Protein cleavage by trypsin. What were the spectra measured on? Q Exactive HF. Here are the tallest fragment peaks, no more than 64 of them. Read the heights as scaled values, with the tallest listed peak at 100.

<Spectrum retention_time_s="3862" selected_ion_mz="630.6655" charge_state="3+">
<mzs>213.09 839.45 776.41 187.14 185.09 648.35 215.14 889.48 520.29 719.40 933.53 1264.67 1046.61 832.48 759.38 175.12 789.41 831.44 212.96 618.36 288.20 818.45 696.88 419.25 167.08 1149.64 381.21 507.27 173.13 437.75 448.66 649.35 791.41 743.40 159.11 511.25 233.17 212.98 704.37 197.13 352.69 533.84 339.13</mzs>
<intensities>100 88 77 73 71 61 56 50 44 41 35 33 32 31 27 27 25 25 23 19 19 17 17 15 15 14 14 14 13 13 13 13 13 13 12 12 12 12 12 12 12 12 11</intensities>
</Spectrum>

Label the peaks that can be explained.
y_1 at 175.12, y_2 at 288.20, y_3 at 419.25, y_4 at 520.29, y_5 at 648.35, y_6 at 776.41, y_7 at 889.48, y_9 at 1149.64, y_10 at 1264.67, y_11++ at 696.88, y_14++ at 839.45, b_2 at 213.09, y_6-NH3 at 759.38, a_2 at 185.09

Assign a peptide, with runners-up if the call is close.
PDPSTKDFLLQQTMLR (prob. 99%)

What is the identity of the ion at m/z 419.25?
The ion y_3 gives the peak at m/z 419.25; it corresponds to the last 3 residues (MLR), charge 1+.